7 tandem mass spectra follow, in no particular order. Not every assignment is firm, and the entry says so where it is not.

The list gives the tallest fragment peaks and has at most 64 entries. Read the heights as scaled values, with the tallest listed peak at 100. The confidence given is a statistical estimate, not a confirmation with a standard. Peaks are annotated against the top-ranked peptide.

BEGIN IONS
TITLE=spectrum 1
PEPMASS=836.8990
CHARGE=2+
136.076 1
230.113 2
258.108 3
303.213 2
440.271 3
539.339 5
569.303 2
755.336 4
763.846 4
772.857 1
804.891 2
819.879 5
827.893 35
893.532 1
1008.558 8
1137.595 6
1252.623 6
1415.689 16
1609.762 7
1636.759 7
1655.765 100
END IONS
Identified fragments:
136.076  imm Y
230.113  a2
258.108  b2
303.213  y2
440.271  y3
539.339  y4
569.303  y10++
755.336  b13-NH3++
763.846  b13++
827.893  parent-H2O++
893.532  y8
1008.558  y9
1137.595  y10
1252.623  y11
1415.689  y12
Putative peptide: QEYDES(fo)GPSIVHRK
Posterior probability: 0.85
Alternative assignments: none in contention
PTMs: formylation on S6
Bond coverage: 9 of 13

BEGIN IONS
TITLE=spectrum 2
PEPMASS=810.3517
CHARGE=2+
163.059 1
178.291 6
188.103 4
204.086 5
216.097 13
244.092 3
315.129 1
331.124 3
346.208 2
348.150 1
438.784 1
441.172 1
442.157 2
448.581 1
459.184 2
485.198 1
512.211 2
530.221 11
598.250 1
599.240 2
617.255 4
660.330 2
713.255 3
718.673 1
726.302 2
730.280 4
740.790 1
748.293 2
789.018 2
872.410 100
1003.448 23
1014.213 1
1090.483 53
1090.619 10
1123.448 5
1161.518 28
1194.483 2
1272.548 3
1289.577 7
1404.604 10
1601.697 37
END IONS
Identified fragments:
188.103  a2
216.097  b2
244.092  internal-DQ
315.129  internal-DQA
331.124  b3
346.208  y3
441.172  b4-H2O
442.157  b4-NH3
459.184  b4
512.211  b5-H2O
530.221  b5
598.250  internal-PDNT(fo)AA
599.240  b6-H2O
617.255  b6
660.330  y6
730.280  b7-H2O
748.293  b7
872.410  y8
1003.448  y9
1090.483  y10
1161.518  y11
1272.548  y12-NH3
1289.577  y12
1404.604  y13
Putative peptide: NTDQASMPDNT(fo)AAQK
Posterior probability: 0.85
Alternative assignments: none in contention
PTMs: formylation on T11
Bond coverage: 8 of 14

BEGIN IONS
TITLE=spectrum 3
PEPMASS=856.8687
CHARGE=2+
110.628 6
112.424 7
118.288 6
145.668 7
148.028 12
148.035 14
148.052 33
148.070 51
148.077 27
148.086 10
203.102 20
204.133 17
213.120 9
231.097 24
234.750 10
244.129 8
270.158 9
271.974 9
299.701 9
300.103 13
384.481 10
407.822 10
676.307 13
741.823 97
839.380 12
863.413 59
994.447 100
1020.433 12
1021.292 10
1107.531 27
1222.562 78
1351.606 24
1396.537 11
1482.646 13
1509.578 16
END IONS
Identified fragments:
203.102  a2
204.133  y2
231.097  b2
244.129  internal-KD
676.307  y12++
741.823  y13++
863.413  y8
994.447  y9
1107.531  y10
1222.562  y11
1351.606  y12
1482.646  y13
Putative peptide: TEMEDLMS(fo)SKDDVGK
Posterior probability: 0.45
Alternative assignments: TEMEDLMSS(fo)KDDVGK 0.40
Protein's organism: Mus musculus

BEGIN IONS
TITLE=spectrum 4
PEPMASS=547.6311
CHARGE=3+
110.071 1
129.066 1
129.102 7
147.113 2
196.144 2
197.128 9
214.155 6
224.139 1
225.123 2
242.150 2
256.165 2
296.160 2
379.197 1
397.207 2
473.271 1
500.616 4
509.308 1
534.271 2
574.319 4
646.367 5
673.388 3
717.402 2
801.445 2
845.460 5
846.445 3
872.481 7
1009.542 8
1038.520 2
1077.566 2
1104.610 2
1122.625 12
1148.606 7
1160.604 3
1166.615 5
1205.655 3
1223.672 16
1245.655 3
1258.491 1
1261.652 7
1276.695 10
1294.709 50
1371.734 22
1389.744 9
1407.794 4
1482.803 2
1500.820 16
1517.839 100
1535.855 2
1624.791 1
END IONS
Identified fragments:
110.071  imm H
129.102  y1-H2O
147.113  y1
214.155  a2
224.139  b2-H2O
225.123  b2-NH3
242.150  b2
296.160  b3-NH3
397.207  b4-NH3
473.271  b9-NH3++
509.308  b5-H2O
646.367  b6-H2O
717.402  b7-H2O
845.460  b8-H2O
846.445  b8-NH3
1160.604  b11-H2O
Putative peptide: QIATLHAQVTDMK(cam)K
Posterior probability: 0.20
Alternative assignments: QIATLHAQVTDM(cam)KK 0.15

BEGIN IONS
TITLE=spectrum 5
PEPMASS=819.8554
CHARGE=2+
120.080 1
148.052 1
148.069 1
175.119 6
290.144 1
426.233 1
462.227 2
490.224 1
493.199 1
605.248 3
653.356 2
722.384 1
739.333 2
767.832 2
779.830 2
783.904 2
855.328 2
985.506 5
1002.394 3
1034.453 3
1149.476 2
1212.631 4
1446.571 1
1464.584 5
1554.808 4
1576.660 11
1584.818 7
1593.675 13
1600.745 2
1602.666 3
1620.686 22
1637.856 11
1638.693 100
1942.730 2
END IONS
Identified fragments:
175.119  y1
290.144  y2
490.224  y4
605.248  y5
1034.453  b9
1149.476  b10
1446.571  b13-H2O
1464.584  b13
1638.693  parent
Putative peptide: IQALQQQADDAEDR + a calcium ion in place of two protons (+37.947 Da) (site open)
Posterior probability: 0.40
Alternative assignments: none in contention

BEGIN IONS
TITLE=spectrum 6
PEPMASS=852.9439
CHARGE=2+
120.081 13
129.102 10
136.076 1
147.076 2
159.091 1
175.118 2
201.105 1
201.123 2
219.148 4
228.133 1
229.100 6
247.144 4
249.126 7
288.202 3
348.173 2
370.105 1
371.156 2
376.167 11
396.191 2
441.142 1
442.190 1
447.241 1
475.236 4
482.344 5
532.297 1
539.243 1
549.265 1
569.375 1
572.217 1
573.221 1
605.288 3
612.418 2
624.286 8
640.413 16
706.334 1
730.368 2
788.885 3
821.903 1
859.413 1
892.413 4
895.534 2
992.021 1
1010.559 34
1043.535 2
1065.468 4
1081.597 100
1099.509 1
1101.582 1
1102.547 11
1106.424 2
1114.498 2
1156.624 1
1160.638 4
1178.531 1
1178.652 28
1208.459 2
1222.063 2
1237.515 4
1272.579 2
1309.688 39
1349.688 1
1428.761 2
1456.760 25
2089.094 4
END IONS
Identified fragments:
120.081  imm F
201.105  internal-PM-CO
201.123  internal-IS
219.148  internal-FV-CO
229.100  internal-PM
247.144  internal-FV
249.126  y2
371.156  internal-PSAD
376.167  internal-PMF
396.191  y3
442.190  internal-PSADA
475.236  internal-PMFV
482.344  b4
532.297  b11-H2O++
539.243  internal-PSADAP
569.375  b5
612.418  a6
624.286  y5
640.413  b6
895.534  b9
1010.559  b10
1065.468  y10
1081.597  b11
1160.638  b12-H2O
1178.652  b12
1309.688  b13
1428.761  a14
1456.760  b14
Putative peptide: RVIISAPSADAPMFVM
Posterior probability: 0.99
Alternative assignments: none in contention
PTMs: none
Bond coverage: 9 of 15

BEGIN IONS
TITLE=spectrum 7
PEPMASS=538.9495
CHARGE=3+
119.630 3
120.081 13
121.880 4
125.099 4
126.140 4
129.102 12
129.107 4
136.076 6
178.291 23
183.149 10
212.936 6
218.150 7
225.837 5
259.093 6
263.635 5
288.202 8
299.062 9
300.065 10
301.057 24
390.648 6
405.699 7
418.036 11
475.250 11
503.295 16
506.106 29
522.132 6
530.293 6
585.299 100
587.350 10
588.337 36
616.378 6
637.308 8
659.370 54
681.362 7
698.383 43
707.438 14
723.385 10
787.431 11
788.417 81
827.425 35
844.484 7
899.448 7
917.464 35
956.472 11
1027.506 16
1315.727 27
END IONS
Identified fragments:
129.102  y1-H2O
218.150  y2
259.093  internal-EE
405.699  b7-NH3++
475.250  y4
585.299  b5
588.337  y5
659.370  y6
681.362  b6-NH3
698.383  b6
788.417  y7
827.425  b7
899.448  y8-H2O
917.464  y8
956.472  b8
1027.506  b9
Putative peptide: NKLNDLEEALQ(deam)QAK
Posterior probability: 0.55
Alternative assignments: NKLNDLEEALQQ(deam)AK 0.45
Protein's organism: Homo sapiens

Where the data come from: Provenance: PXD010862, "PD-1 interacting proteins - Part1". The sample was sourced from Mus musculus. The study identifies proteins interacting with the coinhibitory receptor PD-1 in primary mouse CD4+ effector T cells by affinity purification of endogenously Twin-Strep-tagged PD-1 followed by mass spectrometry. Cells from PD-1-OST knock-in mice and from wild-type control mice were left unstimulated or treated with pervanadate for 2, 5 or 15 min, in three independent biological replicates. Proteolysis: trypsin. Mass spectrometer used: Orbitrap Fusion Lumos. Charge deconvolution was applied to those fragments whose charge was readable.